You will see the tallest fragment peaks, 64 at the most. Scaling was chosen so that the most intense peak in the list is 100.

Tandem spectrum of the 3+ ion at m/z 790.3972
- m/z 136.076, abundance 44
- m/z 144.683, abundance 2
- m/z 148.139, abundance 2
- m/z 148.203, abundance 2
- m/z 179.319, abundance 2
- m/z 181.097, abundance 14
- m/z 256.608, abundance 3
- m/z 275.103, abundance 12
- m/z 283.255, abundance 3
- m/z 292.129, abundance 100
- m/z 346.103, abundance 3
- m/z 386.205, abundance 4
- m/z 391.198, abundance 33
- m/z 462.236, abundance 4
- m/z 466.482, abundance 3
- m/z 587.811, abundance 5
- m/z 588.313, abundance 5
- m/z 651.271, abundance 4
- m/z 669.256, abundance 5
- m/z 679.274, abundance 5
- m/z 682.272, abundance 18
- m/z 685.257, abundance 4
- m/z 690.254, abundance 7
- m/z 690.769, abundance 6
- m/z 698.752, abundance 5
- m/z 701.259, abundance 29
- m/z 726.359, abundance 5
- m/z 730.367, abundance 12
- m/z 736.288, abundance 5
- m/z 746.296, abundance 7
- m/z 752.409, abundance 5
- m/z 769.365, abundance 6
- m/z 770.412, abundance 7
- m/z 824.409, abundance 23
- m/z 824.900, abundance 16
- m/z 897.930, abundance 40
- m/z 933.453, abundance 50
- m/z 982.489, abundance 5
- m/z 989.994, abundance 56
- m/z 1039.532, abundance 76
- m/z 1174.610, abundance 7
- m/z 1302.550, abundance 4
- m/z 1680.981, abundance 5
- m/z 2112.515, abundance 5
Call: YQVLAFATDADKRQETEQQK (high, 90%)
Mods: none
Chemical formula: C102H161N29O36
Calculated mass: 2368.1659 Da
Bonds covered: 6 of 19
Taxon: Homo sapiens
Stretches of unproven order: Y1-Q2, A7-D11, K12-K20
Peak annotations: 136.08 = Imm-Y; 275.10 = b2-NH3; 292.13 = b2; 386.21 = y3-NH3; 391.20 = b3; 587.81 = y9++; 588.31 = y9++ 13C; 824.41 = y14++; 897.93 = y15++; 933.45 = y16++; 989.99 = y17++; 1039.53 = y18++; 1174.61 = y9

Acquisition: The specimen is from Homo sapiens. Protease used: trypsin. The technique used to fragment the peptides was HCD.